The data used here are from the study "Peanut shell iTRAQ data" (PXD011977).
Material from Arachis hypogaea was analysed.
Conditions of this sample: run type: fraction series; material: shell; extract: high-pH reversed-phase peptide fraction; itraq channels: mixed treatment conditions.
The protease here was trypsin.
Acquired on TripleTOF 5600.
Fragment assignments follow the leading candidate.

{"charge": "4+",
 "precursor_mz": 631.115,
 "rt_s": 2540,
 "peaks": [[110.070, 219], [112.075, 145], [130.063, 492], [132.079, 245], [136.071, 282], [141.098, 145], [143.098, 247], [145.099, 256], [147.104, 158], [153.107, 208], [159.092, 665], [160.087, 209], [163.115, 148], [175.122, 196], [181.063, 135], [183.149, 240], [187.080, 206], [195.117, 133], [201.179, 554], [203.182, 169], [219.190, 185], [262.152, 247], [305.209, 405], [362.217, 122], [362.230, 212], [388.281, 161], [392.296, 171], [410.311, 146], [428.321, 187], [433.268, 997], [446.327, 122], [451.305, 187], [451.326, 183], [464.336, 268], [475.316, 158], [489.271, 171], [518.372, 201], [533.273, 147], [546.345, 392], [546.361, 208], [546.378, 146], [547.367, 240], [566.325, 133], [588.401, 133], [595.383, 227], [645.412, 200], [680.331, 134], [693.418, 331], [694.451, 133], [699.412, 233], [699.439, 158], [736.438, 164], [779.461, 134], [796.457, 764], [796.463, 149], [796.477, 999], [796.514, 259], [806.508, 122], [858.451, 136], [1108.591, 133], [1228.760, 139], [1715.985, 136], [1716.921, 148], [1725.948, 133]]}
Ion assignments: 159.092 = Imm-W; 175.122 = y1; 305.209 = whole tag; 433.268 = b1; 489.271 = y4; 546.361 = b2; 693.418 = b3; 699.412 = y6; 796.463 = y7; 806.508 = b4; 858.451 = y12 2+; 1228.760 = y8; 1725.948 = b9
Potential peptides:
* [iTRAQ8plex]-QLFIDGEWK[iTRAQ8plex]PPILSNR, 99%
Monoisotopic mass: 2520.4314 Da | Explained intensity: 25% | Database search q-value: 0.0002 | Precursor neutral mass: 2520.431 Da | Residues whose order the peaks leave open: D5-W8, P11-I12, L13-N15